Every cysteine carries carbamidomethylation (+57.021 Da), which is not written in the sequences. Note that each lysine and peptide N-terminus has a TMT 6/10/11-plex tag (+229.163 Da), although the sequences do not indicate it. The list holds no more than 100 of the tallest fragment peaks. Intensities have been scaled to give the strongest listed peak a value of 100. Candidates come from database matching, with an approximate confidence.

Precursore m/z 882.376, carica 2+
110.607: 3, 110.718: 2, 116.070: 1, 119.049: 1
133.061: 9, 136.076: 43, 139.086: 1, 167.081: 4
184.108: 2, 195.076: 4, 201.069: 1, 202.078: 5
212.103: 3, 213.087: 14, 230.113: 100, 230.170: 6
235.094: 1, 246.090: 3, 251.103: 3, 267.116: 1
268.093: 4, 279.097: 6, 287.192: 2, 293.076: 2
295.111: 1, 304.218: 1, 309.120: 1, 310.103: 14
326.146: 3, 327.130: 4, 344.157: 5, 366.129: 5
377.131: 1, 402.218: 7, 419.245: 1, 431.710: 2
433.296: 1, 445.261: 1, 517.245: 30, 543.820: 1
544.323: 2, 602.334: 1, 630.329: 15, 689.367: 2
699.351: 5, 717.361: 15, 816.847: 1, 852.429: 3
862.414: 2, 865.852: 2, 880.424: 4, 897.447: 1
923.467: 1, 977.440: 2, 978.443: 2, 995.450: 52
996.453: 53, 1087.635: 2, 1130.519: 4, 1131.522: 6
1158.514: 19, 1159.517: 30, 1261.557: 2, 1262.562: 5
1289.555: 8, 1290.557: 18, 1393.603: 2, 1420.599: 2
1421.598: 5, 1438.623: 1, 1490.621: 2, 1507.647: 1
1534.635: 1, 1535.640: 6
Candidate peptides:
1. GDDISYDYMMNPN (prob. 99%)
PTMs: only the fixed ones
Elemental formula: C72[13C]4H111N16[15N]O27S2
Backbone bonds with an ion: 12 of 12
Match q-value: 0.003
Fragment ions: 230.11 y2, 996.45 b7 M+1, 995.45 b7, 136.08 imm Y, 517.25 b3, 1158.51 b8, 630.33 b4, 717.36 b5, 213.09 y2-NH3, 133.06 y1, 1289.56 b9, 402.22 b2, 230.17 whole tag, 1131.52 a8 M+1, 279.10 YD internal, 699.35 b5-H2O, 344.16 y3, 366.13 SYD internal, 327.13 y3-NH3, 1130.52 a8, 880.42 b6, 852.43 a6, 212.10 y2-H2O, 326.15 y3-H2O, 251.10 SY internal, 246.09 MN internal, 1261.56 a9, 862.41 b6-H2O, 978.44 b7-H2O M+1, 689.37 a5, 977.44 b7-H2O, 287.19 b1, 1420.60 b10, 267.12 YM-CO internal, 1534.64 b11, 602.33 a4, 295.11 YM internal, 377.13 MMN internal

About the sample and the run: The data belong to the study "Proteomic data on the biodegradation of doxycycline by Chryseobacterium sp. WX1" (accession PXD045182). Biological source: Chryseobacterium sp. P567. A doxycycline-degrading bacterium, Chryseobacterium sp. WX1, was studied to understand the molecular basis of doxycycline degradation. Cells were grown in triplicate in degradation medium with or without doxycycline (50 mg/L) for 24 h, and proteomes were compared by TMT-labelled quantitative proteomics, with the pooled TMT sample fractionated into 14 runs. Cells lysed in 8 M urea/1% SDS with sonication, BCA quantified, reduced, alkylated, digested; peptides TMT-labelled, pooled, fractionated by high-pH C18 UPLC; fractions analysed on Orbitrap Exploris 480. Protein digestion was performed with trypsin. Mass spectrometer: Orbitrap Exploris 480. Fragmentation method: HCD.